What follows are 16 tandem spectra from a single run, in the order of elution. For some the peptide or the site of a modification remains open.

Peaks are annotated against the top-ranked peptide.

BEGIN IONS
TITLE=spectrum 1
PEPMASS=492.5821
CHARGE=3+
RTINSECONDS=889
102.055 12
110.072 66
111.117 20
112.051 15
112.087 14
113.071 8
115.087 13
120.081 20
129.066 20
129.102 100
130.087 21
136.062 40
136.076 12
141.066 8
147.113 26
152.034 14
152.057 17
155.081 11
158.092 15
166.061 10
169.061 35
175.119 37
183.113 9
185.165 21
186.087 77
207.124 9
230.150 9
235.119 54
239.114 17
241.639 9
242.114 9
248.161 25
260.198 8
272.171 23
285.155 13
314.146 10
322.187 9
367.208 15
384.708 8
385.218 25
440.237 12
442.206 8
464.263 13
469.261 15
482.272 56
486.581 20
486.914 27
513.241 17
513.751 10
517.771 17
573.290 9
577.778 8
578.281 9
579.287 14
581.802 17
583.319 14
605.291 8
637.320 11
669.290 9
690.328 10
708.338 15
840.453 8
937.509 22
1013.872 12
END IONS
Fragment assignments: 102.055 [imm E] | 112.087 [imm R-NH3] | 120.081 [imm F] | 158.092 [y1-NH3] | 175.119 [y1] | 314.146 [b2] | 322.187 [y2] | 367.208 [internal VRE-H2O] | 384.708 [b6^2] | 385.218 [internal VRE] | 440.237 [y10^3] | 442.206 [b3] | 486.581 [parent-H2O^3] | 486.914 [parent-NH3^3] | 513.241 [b4] | 513.751 [b8^2] | 517.771 [y8^2] | 573.290 [y9-NH3^2] | 577.778 [b9^2] | 578.281 [b9^2 iso1] | 579.287 [y4] | 581.802 [y9^2] | 690.328 [y5-H2O] | 708.338 [y5]
Proposed sequence: (+27.99)-ERQAVREEQFR (0.45)

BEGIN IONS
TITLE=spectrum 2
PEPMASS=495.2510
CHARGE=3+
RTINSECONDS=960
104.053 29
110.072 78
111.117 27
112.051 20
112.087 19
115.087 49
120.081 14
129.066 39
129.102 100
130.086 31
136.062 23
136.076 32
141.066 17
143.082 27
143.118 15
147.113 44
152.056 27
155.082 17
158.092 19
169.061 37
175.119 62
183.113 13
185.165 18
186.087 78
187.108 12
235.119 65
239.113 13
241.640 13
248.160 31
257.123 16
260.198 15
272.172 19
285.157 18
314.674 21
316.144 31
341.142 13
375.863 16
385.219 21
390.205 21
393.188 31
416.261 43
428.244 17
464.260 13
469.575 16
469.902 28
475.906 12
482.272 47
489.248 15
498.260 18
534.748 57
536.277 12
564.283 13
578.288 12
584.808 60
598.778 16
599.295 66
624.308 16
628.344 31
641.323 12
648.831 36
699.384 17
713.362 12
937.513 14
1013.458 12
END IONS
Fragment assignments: 104.053 [imm M] | 112.087 [imm R-NH3] | 158.092 [y1-NH3] | 175.119 [y1] | 314.674 [y5^2] | 316.144 [b2] | 390.205 [y10^3] | 393.188 [b6^2] | 416.261 [y3] | 428.244 [y7^2] | 489.248 [parent-H2O^3] | 534.748 [b9^2] | 536.277 [y9^2] | 584.808 [y10^2] | 598.778 [b10^2] | 628.344 [y5] | 699.384 [y6]
Proposed sequence: (+27.99)-MRPSERAPDQLR (0.70)

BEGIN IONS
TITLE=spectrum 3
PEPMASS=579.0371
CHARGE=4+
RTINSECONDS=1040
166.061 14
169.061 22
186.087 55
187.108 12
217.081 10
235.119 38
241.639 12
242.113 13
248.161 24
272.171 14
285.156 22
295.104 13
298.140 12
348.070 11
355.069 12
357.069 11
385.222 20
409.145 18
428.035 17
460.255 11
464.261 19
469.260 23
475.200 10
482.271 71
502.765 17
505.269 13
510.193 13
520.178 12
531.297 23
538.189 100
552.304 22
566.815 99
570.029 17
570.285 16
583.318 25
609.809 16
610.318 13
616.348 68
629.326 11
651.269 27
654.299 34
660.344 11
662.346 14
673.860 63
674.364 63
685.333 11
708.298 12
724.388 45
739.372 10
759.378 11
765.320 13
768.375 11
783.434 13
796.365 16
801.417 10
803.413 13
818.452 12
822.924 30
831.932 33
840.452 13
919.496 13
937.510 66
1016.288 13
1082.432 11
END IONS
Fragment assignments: 166.061 [b1] | 217.081 [internal TD] | 295.104 [b2] | 409.145 [b3] | 475.200 [b9-H2O^2] | 510.193 [a4] | 520.178 [b4-H2O] | 531.297 [y9^2] | 538.189 [b4] | 566.815 [y10^2] | 616.348 [y11^2] | 651.269 [b5] | 673.860 [y12^2] | 674.364 [y12^2 iso1] | 708.298 [b6] | 724.388 [y13^2] | 765.320 [b7] | 801.417 [y7-NH3] | 803.413 [y15^2] | 818.452 [y7] | 822.924 [y16-H2O^2] | 831.932 [y16^2] | 1082.432 [b10]
Proposed sequence: (+27.99)-HENEIGGTTDVASRPEFAARK (0.75)

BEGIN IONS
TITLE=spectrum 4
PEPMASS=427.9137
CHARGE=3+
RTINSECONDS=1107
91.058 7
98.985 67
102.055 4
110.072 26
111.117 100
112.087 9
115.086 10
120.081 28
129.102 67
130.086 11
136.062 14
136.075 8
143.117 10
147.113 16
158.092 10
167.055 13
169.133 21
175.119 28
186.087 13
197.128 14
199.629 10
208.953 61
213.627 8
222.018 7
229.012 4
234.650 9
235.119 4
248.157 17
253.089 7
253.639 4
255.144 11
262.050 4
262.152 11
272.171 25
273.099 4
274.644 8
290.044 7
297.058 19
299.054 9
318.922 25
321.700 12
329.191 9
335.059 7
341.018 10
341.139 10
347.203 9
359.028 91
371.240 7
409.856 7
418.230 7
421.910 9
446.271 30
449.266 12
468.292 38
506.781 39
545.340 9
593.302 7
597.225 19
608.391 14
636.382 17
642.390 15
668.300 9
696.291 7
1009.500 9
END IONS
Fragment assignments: 102.055 [imm E] | 112.087 [imm R-NH3] | 158.092 [y1-NH3] | 175.119 [y1] | 255.144 [y2-NH3] | 272.171 [y2] | 421.910 [parent-H2O^3] | 449.266 [y7^2] | 506.781 [y8^2]
Proposed sequence: (+27.99)-LKDEVQIRPR (0.35); or LK(+27.99)DEVQIRPR (0.05)

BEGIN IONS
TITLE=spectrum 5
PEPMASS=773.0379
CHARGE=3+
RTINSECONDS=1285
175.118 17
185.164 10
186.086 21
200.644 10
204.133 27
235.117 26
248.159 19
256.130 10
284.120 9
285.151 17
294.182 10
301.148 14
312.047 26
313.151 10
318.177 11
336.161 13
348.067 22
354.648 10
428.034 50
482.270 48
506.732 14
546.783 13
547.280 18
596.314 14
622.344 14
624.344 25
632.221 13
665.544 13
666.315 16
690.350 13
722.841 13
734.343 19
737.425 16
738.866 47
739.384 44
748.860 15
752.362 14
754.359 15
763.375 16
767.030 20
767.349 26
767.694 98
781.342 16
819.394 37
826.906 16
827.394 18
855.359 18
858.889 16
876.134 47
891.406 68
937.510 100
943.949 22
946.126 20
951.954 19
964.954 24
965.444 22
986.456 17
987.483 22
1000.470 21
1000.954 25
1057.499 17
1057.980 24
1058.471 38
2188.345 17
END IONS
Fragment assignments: none
Proposed sequence: none found

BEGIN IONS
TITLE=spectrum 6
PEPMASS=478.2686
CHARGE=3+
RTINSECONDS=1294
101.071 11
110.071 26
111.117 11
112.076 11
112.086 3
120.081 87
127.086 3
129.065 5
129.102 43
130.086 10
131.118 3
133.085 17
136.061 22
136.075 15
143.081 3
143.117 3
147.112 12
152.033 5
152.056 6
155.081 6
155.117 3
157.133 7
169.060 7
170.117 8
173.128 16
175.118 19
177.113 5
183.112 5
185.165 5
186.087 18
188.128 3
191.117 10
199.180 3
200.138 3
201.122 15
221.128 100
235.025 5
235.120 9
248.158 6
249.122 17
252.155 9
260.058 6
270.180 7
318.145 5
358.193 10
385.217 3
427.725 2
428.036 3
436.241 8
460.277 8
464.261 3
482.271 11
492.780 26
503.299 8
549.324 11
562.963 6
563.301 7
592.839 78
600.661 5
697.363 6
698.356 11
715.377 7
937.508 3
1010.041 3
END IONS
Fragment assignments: 112.086 [imm R-NH3] | 120.081 [imm F] | 173.128 [internal SI-CO] | 175.118 [y1] | 183.112 [internal SI-H2O] | 201.122 [internal SI] | 221.128 [a2] | 249.122 [b2] | 252.155 [y4^2] | 270.180 [internal IK(+27.99)] | 318.145 [b3-H2O] | 358.193 [y6^2] | 427.725 [y7-NH3^2] | 436.241 [y7^2] | 492.780 [y8^2] | 503.299 [y4] | 549.324 [y9^2] | 592.839 [y10^2] | 697.363 [y6-H2O] | 698.356 [y6-NH3] | 715.377 [y6]
Proposed sequence: TFSIIK(+27.99)PDATRR (0.90)
Formula: C63H105N19O19 | Mass error: +0.4 ppm | Matched intensity: 56% | Bonds covered: 7 of 11 | Species: Caulobacter vibrioides | Residues the ladder does not order: T1-F2, P7-D8, A9-R11

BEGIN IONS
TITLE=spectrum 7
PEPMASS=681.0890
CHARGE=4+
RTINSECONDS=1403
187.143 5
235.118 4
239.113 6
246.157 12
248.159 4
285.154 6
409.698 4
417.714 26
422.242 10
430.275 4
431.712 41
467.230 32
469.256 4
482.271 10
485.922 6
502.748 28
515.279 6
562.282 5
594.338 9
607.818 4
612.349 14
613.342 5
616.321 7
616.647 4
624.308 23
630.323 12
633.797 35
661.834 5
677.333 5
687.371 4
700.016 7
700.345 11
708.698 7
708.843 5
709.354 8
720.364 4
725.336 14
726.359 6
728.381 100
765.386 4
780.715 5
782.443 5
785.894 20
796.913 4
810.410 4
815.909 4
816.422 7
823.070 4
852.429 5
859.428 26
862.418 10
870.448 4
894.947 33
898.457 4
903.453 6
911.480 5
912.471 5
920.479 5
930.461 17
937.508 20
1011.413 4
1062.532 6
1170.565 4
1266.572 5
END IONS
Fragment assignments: 239.113 [internal TH] | 422.242 [y8^2] | 430.275 [y4] | 431.712 [b7^2] | 467.230 [b8^2] | 482.271 [internal LPRD] | 485.922 [y14^3] | 502.748 [b9^2] | 515.279 [y10^2] | 612.349 [y6-H2O] | 624.308 [b5] | 630.323 [y12^2] | 633.797 [b11^2] | 687.371 [y7] | 700.016 [y20^3] | 700.345 [y20^3 iso1] | 728.381 [y14^2] | 785.894 [y15^2] | 859.428 [y16^2] | 862.418 [b7] | 894.947 [y17^2] | 930.461 [y18^2] | 1266.572 [b11]
Proposed sequence: (+27.99)-NLPRDTHAAFDPVTEADRGAEAAIR (0.35)

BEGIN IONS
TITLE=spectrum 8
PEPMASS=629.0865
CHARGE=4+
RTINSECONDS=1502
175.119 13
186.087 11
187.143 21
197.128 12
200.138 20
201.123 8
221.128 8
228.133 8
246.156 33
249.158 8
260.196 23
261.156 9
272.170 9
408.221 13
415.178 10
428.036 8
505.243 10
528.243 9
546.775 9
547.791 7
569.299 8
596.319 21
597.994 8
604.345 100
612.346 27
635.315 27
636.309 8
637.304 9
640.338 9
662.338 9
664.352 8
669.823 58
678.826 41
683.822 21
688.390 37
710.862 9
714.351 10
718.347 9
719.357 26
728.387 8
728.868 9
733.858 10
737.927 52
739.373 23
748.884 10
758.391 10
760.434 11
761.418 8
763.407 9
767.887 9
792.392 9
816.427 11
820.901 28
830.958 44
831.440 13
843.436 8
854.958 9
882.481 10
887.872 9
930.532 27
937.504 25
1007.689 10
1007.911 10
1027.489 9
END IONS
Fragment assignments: 261.156 [y2] | 408.221 [y3] | 505.243 [b9-H2O^2] | 604.345 [y5] | 635.315 [b11^2] | 669.823 [b12-H2O^2] | 678.826 [b12^2] | 719.357 [b13-H2O^2] | 760.434 [y6] | 792.392 [b14^2] | 820.901 [b15^2] | 930.532 [y8] | 1027.489 [b9]
Proposed sequence: DEFIRHGATIESVQGLK(+27.99)PVFNK (0.40)

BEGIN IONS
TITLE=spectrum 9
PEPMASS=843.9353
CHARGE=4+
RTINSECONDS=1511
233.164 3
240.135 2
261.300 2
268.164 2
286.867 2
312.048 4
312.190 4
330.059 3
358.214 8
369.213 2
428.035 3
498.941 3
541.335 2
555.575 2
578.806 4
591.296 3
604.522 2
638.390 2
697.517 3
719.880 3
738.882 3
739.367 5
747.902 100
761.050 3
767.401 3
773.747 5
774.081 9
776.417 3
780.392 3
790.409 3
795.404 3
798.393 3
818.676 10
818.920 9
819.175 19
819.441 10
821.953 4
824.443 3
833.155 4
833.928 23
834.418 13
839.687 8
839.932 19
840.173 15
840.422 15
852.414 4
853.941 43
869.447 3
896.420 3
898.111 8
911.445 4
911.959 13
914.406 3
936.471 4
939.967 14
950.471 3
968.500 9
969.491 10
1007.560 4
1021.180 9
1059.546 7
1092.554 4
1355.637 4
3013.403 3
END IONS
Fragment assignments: 268.164 [internal PLG] | 312.190 [b3] | 358.214 [y6^2] | 369.213 [b4] | 498.941 [y14^3] | 578.806 [y11^2] | 719.880 [b13^2] | 747.902 [y14^2] | 761.050 [y20^3] | 767.401 [b14-H2O^2] | 776.417 [b14^2] | 818.676 [y30^4] | 818.920 [y30^4 iso1] | 819.175 [y30^4 iso2] | 833.928 [b15^2] | 839.687 [parent-NH3^4] | 839.932 [parent-NH3^4 iso1] | 853.941 [y16^2] | 911.445 [y17^2] | 939.967 [b17^2] | 968.500 [y26^3] | 1021.180 [y28^3] | 1092.554 [b11]
Proposed sequence: TPLGTVLHTGDW(+31.99)KIDPDPQLGAPTDEAAIRR (0.40)

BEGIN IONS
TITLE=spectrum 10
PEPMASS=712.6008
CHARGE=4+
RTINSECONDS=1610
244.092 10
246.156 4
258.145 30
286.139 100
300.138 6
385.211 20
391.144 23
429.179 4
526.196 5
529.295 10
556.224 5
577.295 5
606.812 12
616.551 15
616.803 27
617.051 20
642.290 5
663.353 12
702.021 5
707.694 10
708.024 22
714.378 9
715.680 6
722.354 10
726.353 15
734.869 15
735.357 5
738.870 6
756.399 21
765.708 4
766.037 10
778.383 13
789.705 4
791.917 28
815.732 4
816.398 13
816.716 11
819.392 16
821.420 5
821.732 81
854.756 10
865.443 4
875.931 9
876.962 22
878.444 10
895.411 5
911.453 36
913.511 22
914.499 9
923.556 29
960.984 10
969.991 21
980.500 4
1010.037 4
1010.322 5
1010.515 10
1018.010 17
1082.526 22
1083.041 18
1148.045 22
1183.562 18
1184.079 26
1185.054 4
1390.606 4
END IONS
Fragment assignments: 244.092 [internal EN] | 258.145 [a3] | 286.139 [b3] | 300.138 [internal PAM] | 385.211 [b4] | 429.179 [internal PAME] | 577.295 [y5] | 642.290 [internal PAMENV] | 726.353 [y12^2] | 765.708 [y19^3] | 766.037 [y19^3 iso1] | 815.732 [b22^3] | 819.392 [y13^2] | 821.732 [y21^3] | 854.756 [y22^3] | 875.931 [y14^2] | 911.453 [y15^2] | 960.984 [y16^2] | 1018.010 [y17^2] | 1082.526 [y18^2] | 1148.045 [y19^2] | 1183.562 [y20^2]
Proposed sequence: (+27.99)-SAVVPAMENVALWHERDISHSSVER (0.75)

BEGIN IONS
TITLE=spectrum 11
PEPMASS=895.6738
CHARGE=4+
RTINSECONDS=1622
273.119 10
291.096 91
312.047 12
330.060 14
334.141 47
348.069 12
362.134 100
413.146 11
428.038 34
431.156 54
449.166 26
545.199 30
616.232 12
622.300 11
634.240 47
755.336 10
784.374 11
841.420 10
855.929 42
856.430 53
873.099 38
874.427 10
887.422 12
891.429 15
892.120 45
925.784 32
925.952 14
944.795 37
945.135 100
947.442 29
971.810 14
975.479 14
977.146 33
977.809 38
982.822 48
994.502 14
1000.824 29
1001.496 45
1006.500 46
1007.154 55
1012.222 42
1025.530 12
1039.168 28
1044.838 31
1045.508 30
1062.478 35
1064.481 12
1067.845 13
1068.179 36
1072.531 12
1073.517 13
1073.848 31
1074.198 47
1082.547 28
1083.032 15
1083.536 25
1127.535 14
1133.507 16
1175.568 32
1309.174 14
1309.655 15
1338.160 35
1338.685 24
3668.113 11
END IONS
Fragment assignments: 273.119 [internal ASN] | 291.096 [b2] | 334.141 [a3] | 362.134 [b3] | 431.156 [b4-H2O] | 449.166 [b4] | 545.199 [b5-H2O] | 616.232 [b6-H2O] | 634.240 [b6] | 755.336 [y14^2] | 873.099 [y24^3] | 891.429 [parent-NH3^4] | 892.120 [y25^3] | 925.784 [y26^3] | 925.952 [y17^2] | 944.795 [y27^3] | 945.135 [y27^3 iso1] | 947.442 [y8] | 975.479 [y18^2] | 982.822 [y28^3] | 1006.500 [y29^3] | 1073.517 [y31^3] | 1073.848 [y31^3 iso1] | 1082.547 [y20^2] | 1133.507 [y10] | 1175.568 [y21^2] | 1309.174 [y24^2]
Proposed sequence: (+27.99)-FDASNANGTGPGLWDVVGRKPAAHADFNYSTGMK (0.40)

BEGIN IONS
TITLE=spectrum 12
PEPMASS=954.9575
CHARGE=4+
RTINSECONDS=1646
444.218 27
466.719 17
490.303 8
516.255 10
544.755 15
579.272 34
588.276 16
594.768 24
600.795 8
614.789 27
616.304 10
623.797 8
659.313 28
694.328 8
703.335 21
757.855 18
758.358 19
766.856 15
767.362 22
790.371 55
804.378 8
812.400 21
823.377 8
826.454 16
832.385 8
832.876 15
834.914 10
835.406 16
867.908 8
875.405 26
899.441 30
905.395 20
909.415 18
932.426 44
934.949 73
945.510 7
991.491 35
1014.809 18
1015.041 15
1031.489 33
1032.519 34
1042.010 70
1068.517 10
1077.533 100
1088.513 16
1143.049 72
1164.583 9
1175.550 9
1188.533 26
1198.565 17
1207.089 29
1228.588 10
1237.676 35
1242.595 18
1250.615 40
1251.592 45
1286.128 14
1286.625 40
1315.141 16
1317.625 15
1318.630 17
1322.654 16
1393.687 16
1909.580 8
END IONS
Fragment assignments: 444.218 [y4] | 466.719 [b9^2] | 516.255 [b10^2] | 544.755 [b11^2] | 579.272 [b12-H2O^2] | 588.276 [b12^2] | 594.768 [y11^2] | 614.789 [b13-H2O^2] | 616.304 [y6] | 623.797 [b13^2] | 659.313 [b14^2] | 703.335 [y7] | 757.855 [b16-H2O^2] | 758.358 [b16-NH3^2] | 766.856 [b16^2] | 767.362 [b16^2 iso1] | 790.371 [y8] | 804.378 [b7] | 823.377 [b17-H2O^2] | 832.385 [b17^2] | 834.914 [y15^2] | 867.908 [b18^2] | 875.405 [b8] | 899.441 [y16^2] | 905.395 [y9] | 909.415 [b19-H2O^2] | 932.426 [b9] | 934.949 [y17^2] | 991.491 [y18^2] | 1031.489 [b10] | 1042.010 [y19^2] | 1068.517 [y20-H2O^2] | 1077.533 [y20^2] | 1088.513 [b11] | 1143.049 [y21^2] | 1175.550 [b12] | 1188.533 [y11] | 1198.565 [y22-NH3^2] | 1207.089 [y22^2] | 1228.588 [b13-H2O] | 1250.615 [y23^2] | 1286.128 [y24^2] | 1286.625 [y24^2 iso1] | 1315.141 [b26^2] | 1317.625 [b14] | 1318.630 [b14 iso1] | 1393.687 [y27^2]
Proposed sequence: PVYHSGYAGVGSAASQMATLAERPNLPWDSSTAPGDR (0.99)
Formula: C165H250N48O55S | Mass error: +1.2 ppm | Matched intensity: 80% | Bonds covered: 22 of 36 | Species: Caulobacter vibrioides | Residues the ladder does not order: P1-Y7, R23-L26, P27-W28, T32-A33, P34-R37

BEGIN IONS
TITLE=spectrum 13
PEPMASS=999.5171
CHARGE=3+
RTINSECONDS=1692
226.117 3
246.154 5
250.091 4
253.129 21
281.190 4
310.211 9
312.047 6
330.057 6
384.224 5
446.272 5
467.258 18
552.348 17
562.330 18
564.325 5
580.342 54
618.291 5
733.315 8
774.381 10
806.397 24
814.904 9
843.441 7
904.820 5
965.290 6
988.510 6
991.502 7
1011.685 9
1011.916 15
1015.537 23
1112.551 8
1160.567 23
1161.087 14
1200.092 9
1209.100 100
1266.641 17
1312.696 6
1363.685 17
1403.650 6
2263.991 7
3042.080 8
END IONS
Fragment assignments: 253.129 [b2-H2O] | 310.211 [internal PVL] | 446.272 [y4] | 467.258 [b4] | 552.348 [a5] | 562.330 [b5-H2O] | 580.342 [b5] | 991.502 [b19^2] | 1015.537 [y9] | 1112.551 [y10-H2O] | 1160.567 [y22^2] | 1161.087 [b22^2] | 1200.092 [y23-H2O^2] | 1209.100 [y23^2] | 1363.685 [y26^2]
Proposed sequence: (+27.99)-NKPVLPPPGGPDDGDRILDEPLTEALSR (0.40)

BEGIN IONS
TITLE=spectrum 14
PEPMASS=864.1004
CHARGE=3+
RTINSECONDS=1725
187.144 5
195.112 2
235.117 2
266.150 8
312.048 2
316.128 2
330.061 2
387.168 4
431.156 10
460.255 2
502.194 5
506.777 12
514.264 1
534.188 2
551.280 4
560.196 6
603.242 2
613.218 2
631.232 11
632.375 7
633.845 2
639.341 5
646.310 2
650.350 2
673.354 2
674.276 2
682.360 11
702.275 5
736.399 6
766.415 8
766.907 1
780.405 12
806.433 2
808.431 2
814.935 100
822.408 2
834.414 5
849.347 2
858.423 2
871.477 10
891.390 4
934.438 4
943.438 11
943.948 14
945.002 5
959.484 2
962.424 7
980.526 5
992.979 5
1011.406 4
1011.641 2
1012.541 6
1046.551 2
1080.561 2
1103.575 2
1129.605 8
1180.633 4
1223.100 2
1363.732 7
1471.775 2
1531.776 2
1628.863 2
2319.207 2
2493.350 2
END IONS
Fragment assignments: 195.112 [internal PP] | 235.117 [internal PH] | 266.150 [internal PPA] | 316.128 [internal PW(+31.99)] | 387.168 [b3] | 431.156 [internal PW(+31.99)D] | 502.194 [b4] | 560.196 [internal PW(+31.99)DE] | 603.242 [a5] | 613.218 [b5-H2O] | 631.232 [b5] | 633.845 [y11^2] | 673.354 [y12-H2O^2] | 674.276 [a6] | 682.360 [y12^2] | 702.275 [b6] | 766.415 [y14^2] | 806.433 [y15-NH3^2] | 814.935 [y15^2] | 849.347 [b7] | 858.423 [parent-NH3^3] | 871.477 [y16^2] | 943.438 [b17-H2O^2] | 943.948 [b17-H2O^2 iso1] | 945.002 [y17^2] | 962.424 [b8] | 980.526 [y18^2] | 1129.605 [y10] | 1363.732 [y12] | 1628.863 [y15]
Proposed sequence: APW(+31.99)DEAFLPPAPHWQGASQALIR (0.40)

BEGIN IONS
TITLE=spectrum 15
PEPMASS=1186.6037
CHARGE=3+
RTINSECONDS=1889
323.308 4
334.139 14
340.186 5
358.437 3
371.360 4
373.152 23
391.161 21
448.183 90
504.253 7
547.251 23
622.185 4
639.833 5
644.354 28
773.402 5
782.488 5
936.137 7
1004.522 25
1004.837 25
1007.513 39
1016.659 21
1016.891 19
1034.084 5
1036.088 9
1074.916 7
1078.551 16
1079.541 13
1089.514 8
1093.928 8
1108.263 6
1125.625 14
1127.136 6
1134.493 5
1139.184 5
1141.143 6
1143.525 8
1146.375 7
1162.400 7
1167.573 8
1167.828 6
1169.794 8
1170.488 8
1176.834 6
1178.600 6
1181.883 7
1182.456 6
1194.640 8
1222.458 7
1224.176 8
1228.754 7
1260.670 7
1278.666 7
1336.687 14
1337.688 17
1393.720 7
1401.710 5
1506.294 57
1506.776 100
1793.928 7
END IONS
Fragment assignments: 334.139 [b3] | 340.186 [internal PIE] | 373.152 [b4-H2O] | 391.161 [b4] | 448.183 [b5] | 504.253 [y9^2] | 547.251 [b6] | 639.833 [y12^2] | 644.354 [y6] | 773.402 [y7] | 1007.513 [y9] | 1078.551 [y10] | 1260.670 [y12-H2O] | 1278.666 [y12] | 1336.687 [y24^2] | 1506.294 [y27^2] | 1506.776 [y14]
Proposed sequence: (+27.99)-GFTGGVPIEPETRPIWTNAIDTVAPHEPAPFGR (0.40)

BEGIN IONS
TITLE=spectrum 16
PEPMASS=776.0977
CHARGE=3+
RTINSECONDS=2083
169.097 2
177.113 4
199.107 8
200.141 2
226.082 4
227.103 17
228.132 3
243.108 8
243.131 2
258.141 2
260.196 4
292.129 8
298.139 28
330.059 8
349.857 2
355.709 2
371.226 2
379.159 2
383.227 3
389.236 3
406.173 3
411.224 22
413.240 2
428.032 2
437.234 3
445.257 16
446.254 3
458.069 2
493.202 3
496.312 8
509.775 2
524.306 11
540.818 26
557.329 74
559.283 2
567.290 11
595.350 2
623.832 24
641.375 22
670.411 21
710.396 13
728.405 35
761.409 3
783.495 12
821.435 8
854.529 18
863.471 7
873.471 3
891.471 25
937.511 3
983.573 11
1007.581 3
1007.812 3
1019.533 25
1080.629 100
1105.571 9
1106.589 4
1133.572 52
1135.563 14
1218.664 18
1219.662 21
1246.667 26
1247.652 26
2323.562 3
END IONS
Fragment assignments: 169.097 [internal PA] | 199.107 [internal PE-CO] | 200.141 [internal NL-CO] | 227.103 [internal PE] | 228.132 [internal NL] | 243.108 [internal QN] | 260.196 [y2] | 292.129 [internal YQ] | 298.139 [internal PEA] | 371.226 [y3-H2O] | 379.159 [internal SYQ] | 389.236 [y3] | 406.173 [internal YQN] | 411.224 [internal LPEA] | 437.234 [b7-H2O^2] | 445.257 [b3] | 493.202 [internal SYQN] | 524.306 [internal PEALL] | 540.818 [y10^2] | 557.329 [y5] | 567.290 [b9^2] | 623.832 [b10^2] | 641.375 [b5] | 670.411 [y6] | 710.396 [b6-H2O] | 728.405 [b6] | 783.495 [y7] | 854.529 [y8] | 863.471 [a7] | 891.471 [b7] | 983.573 [y9] | 1019.533 [b8] | 1080.629 [y10] | 1105.571 [a9] | 1133.572 [b9] | 1218.664 [a10] | 1219.662 [a10 iso1] | 1246.667 [b10]
Proposed sequence: (+27.99)-FLRPVSYQNLPEALLPAELK (0.85)
Formula: C109H172N26O30 | Mass error: -0.9 ppm | Matched intensity: 85% | Bonds covered: 14 of 19 | Species: Caulobacter vibrioides | Residues the ladder does not order: F1-R3, P4-V5, P16-A17, L19-K20

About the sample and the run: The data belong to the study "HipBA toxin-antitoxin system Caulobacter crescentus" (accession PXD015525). Biological source: Caulobacter vibrioides NA1000. Experimental condition: strain: NA1000; material: cells; genotype: wild type; time: exponential phase; medium: PYE; extract: SCX fraction, IMAC phosphopeptide enrichment. The enzyme used for digestion was trypsin. Precursors were fragmented using HCD; instrument: Q Exactive.